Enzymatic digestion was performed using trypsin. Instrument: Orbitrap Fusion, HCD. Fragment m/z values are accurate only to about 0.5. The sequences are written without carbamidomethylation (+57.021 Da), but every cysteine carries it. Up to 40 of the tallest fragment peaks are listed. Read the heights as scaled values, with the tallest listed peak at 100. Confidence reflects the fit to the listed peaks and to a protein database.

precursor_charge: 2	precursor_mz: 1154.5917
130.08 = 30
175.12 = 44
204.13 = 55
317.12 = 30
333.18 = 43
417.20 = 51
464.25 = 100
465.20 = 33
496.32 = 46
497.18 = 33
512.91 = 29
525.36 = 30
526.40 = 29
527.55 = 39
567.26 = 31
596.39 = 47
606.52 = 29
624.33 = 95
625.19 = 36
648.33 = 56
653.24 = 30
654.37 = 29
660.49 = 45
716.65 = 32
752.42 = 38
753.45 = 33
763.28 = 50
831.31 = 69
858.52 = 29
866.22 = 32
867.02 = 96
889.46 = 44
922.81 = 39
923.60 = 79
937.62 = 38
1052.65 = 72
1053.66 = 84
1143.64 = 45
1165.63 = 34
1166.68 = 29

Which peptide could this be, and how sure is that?
TGQTHVQHYLPGLLDAIMEGK, 0.99

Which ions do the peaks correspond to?
| m/z | ion |
|---|---|
| 464.25 | y4 |
| 624.33 | b6 |
| 1052.65 | b9 |
| 648.33 | y6 |
| 204.13 | y2 |
| 763.28 | y7 |
| 596.39 | a6 |
| 1143.64 | y11 |
| 660.49 | b12^2 |
| 889.46 | b8 |
| 333.18 | y3 |
| 752.42 | b7 |
| 625.19 | b6 13C |
| 1165.63 | b10 |
| 465.20 | y4 13C |
| 525.36 | b5 |
| 130.08 | y1-NH3 |
| 858.52 | y8-H2O |
| 606.52 | b6-H2O |
| 1166.68 | b10 13C |

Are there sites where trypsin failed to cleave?
Missed sites: 0.

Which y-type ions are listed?
y2, y3, y4, y6, y7 and y11.

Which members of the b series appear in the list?
b5, b6, b7, b8, b9, b10 and b12.